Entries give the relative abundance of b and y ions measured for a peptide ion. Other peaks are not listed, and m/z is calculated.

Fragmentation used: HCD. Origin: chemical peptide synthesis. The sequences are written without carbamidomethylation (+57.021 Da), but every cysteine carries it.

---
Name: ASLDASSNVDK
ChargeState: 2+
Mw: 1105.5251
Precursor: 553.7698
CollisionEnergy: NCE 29
masses: [147.113, 159.076, 262.140, 272.160, 360.680, 361.208, 387.187, 418.193, 458.225, 474.735, 475.251, 518.251, 545.257, 562.283, 632.289, 649.315, 720.352, 746.332, 835.379, 845.400, 948.463, 960.427, 1035.495]
heights: [3, 26, 11, 3, 1, 4, 17, 1, 4, 16, 10, 3, 4, 18, 1, 47, 59, 1, 100, 1, 25, 1, 5]
assignment: ["y1", "b2", "y2", "b3", "y7++", "y3", "b4", "y8++", "b5", "y9++", "y4", "y10++", "b6", "y5", "b7", "y6", "y7", "b8", "y8", "b9", "y9", "b10", "y10"]

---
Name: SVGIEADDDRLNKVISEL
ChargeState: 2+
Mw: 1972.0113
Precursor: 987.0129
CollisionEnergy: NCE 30
masses: [132.102, 187.108, 244.129, 261.145, 348.177, 357.213, 461.261, 486.256, 560.329, 593.843, 643.305, 672.320, 688.424, 707.352, 744.389, 756.886, 787.347, 802.467, 808.910, 813.428, 856.944, 893.963, 902.374, 921.466, 943.497, 1058.475, 1071.652, 1171.559, 1186.679, 1285.602, 1301.706, 1413.697, 1416.733, 1487.770, 1512.765, 1616.813, 1625.849, 1786.918]
heights: [4, 43, 100, 8, 16, 25, 10, 10, 5, 2, 4, 4, 5, 23, 7, 86, 4, 3, 4, 42, 8, 19, 5, 12, 3, 16, 9, 9, 11, 21, 8, 20, 12, 19, 10, 14, 3, 5]
assignment: ["y1", "b2", "b3", "y2", "y3", "b4", "y4", "b5", "y5", "y10++", "b12++", "b7", "y6", "b13++", "y13++", "b14++", "b8", "y7", "y14++", "b15++", "b16++", "y16++", "b9", "b17++", "y17++", "b10", "y9", "b11", "y10", "b12", "y11", "b13", "y12", "y13", "b14", "y14", "b15", "y16"]

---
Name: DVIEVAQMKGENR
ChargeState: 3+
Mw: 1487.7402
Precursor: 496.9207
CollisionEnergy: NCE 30
masses: [175.119, 215.103, 289.162, 367.684, 467.232, 475.226, 516.766, 581.288, 603.321, 637.830, 734.361, 862.420, 933.457, 1032.526]
heights: [29, 40, 10, 2, 38, 34, 70, 100, 26, 93, 33, 19, 22, 8]
assignment: ["y1", "b2", "y2", "y6++", "y8++", "y4", "y9++", "y10++", "y5", "y11++", "y6", "y7", "y8", "y9"]

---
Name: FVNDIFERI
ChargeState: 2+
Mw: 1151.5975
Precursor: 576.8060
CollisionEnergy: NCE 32
masses: [132.102, 247.144, 288.203, 361.187, 417.246, 476.214, 564.314, 677.398, 792.425, 906.468, 1005.536]
heights: [1, 18, 6, 3, 6, 8, 35, 25, 20, 100, 10]
assignment: ["y1", "b2", "y2", "b3", "y3", "b4", "y4", "y5", "y6", "y7", "y8"]

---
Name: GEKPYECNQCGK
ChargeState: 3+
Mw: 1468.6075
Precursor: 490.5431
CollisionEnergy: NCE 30
masses: [147.113, 187.071, 204.134, 352.666, 364.165, 383.652, 412.219, 492.223, 575.282, 578.232, 606.266, 642.279, 704.325, 766.297, 1058.403, 1155.456]
heights: [29, 51, 42, 11, 79, 28, 9, 39, 61, 27, 67, 100, 32, 65, 10, 12]
assignment: ["y1", "b2", "y2", "b6++", "y3", "y6++", "b4", "y4", "b5", "y9++", "y5", "y10++", "b6", "y6", "y8", "y9"]

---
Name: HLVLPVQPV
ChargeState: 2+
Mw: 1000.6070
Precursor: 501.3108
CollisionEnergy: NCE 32
masses: [118.086, 215.139, 251.150, 280.681, 330.216, 343.198, 350.219, 394.245, 463.303, 539.319, 560.355, 659.424, 787.482]
heights: [3, 100, 15, 8, 1, 1, 19, 1, 49, 1, 3, 14, 13]
assignment: ["y1", "y2", "b2", "b5++", "b6++", "y3", "b3", "b7++", "b4", "y5", "b5", "b6", "b7"]

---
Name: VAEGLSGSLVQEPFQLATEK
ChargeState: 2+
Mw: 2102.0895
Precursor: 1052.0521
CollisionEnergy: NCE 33
masses: [147.113, 171.113, 276.155, 300.155, 377.203, 448.240, 557.293, 561.324, 689.383, 701.346, 814.430, 933.504, 1002.518, 1062.547, 1190.605, 1289.674, 1402.758, 1546.811]
heights: [17, 6, 9, 13, 34, 29, 25, 32, 15, 11, 9, 100, 14, 34, 54, 47, 15, 34]
assignment: ["y1", "b2", "y2", "b3", "y3", "y4", "b6", "y5", "y6", "b8", "b9", "y8", "y19++", "y9", "y10", "y11", "y12", "y14"]

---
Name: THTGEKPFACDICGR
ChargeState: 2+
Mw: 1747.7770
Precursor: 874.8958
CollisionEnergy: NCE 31
masses: [175.119, 239.114, 340.162, 392.171, 397.183, 505.255, 526.226, 612.287, 620.282, 654.321, 705.319, 755.842, 780.313, 824.372, 851.350, 998.418, 1095.471, 1223.566, 1244.536, 1352.609, 1409.630, 1510.678]
heights: [6, 64, 24, 4, 6, 21, 21, 4, 4, 22, 3, 27, 6, 10, 7, 7, 100, 19, 6, 4, 20, 21]
assignment: ["y1", "b2", "b3", "y3", "b4", "y4", "b5", "y10++", "y5", "b6", "y12++", "y13++", "y6", "y14++", "y7", "y8", "y9", "y10", "b11", "y11", "y12", "y13"]

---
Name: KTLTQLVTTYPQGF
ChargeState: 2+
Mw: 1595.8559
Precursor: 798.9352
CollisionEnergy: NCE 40
masses: [166.086, 223.108, 230.150, 343.234, 351.166, 392.750, 443.274, 444.282, 448.219, 572.340, 611.282, 685.424, 784.493, 885.540, 986.588, 1149.651]
heights: [64, 23, 6, 5, 27, 3, 4, 4, 100, 21, 7, 34, 18, 4, 6, 3]
assignment: ["y1", "y2", "b2", "b3", "y3", "b7++", "b8++", "b4", "y4", "b5", "y5", "b6", "b7", "b8", "b9", "b10"]

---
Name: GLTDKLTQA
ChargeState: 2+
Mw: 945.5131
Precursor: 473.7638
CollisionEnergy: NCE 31
masses: [171.113, 218.114, 272.160, 319.161, 387.187, 388.711, 429.240, 432.245, 515.282, 560.340, 628.366, 675.367, 729.414, 776.415, 857.473]
heights: [62, 16, 8, 9, 3, 6, 3, 3, 5, 15, 18, 29, 25, 100, 6]
assignment: ["b2", "y2", "b3", "y3", "b4", "y7++", "b8++", "y4", "b5", "y5", "b6", "y6", "b7", "y7", "b8"]

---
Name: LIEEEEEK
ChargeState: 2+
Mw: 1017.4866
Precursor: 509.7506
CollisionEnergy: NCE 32
masses: [147.113, 227.175, 276.155, 356.218, 405.198, 453.209, 534.241, 663.283, 792.326, 905.410]
heights: [5, 19, 11, 2, 7, 1, 11, 17, 100, 22]
assignment: ["y1", "b2", "y2", "b3", "y3", "y7++", "y4", "y5", "y6", "y7"]

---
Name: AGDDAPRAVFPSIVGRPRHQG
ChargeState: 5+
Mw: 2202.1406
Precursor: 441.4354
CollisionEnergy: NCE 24
masses: [129.066, 244.093, 302.839, 340.533, 341.157, 342.159, 359.120, 401.895, 404.220, 427.212, 430.157, 450.918, 453.754, 500.746, 510.297, 549.272, 553.812, 559.653, 592.004, 592.788, 602.339, 615.683, 654.026, 667.357, 675.873, 683.311, 692.368, 754.348, 853.416, 1000.485]
heights: [10, 3, 2, 3, 1, 2, 5, 49, 11, 12, 1, 8, 60, 10, 42, 2, 55, 1, 30, 3, 100, 19, 36, 4, 9, 2, 1, 4, 11, 4]
assignment: ["b2", "b3", "y8+++", "y9+++", "y3", "b7++", "b4", "y11+++", "y7++", "b9++", "b5", "y12+++", "y8++", "b10++", "y9++", "b11++", "y10++", "y15+++", "y16+++", "b12++", "y11++", "y17+++", "y18+++", "b19+++", "y12++", "b7", "y19+++", "b8", "b9", "b10"]

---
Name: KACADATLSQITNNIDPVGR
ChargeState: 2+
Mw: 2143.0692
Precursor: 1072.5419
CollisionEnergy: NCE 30
masses: [175.119, 232.140, 428.262, 543.289, 546.234, 617.271, 831.403, 884.458, 985.506, 1098.590, 1159.578, 1226.649, 1313.681, 1426.765, 1527.812, 1598.850, 1716.822]
heights: [7, 6, 100, 13, 19, 7, 18, 6, 23, 8, 12, 6, 31, 16, 7, 11, 8]
assignment: ["y1", "y2", "y4", "y5", "b5", "b6", "b8", "y8", "y9", "y10", "b11", "y11", "y12", "y13", "y14", "y15", "b16"]

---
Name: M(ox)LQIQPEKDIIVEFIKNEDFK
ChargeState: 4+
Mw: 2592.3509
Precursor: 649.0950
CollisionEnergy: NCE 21
masses: [147.113, 261.127, 294.181, 389.185, 461.250, 502.269, 520.774, 550.276, 579.986, 585.295, 606.818, 630.328, 634.830, 652.294, 655.351, 663.360, 691.372, 698.037, 712.895, 735.732, 767.400, 777.416, 778.418, 780.389, 805.427, 816.112, 869.475, 907.492, 1212.629]
heights: [5, 28, 56, 19, 2, 6, 6, 7, 4, 3, 11, 16, 14, 4, 39, 10, 16, 10, 7, 46, 17, 11, 100, 4, 7, 16, 3, 4, 3]
assignment: ["y1", "b2", "y2", "b3", "y11+++", "b4", "y8++", "b9++", "y14+++", "y9++", "b10++", "b5", "y10++", "y5", "y16+++", "b11++", "y11++", "y17+++", "b12++", "y18+++", "b19+++", "b13++", "y19+++", "y6", "y13++", "y20+++", "y14++", "b15++", "b10"]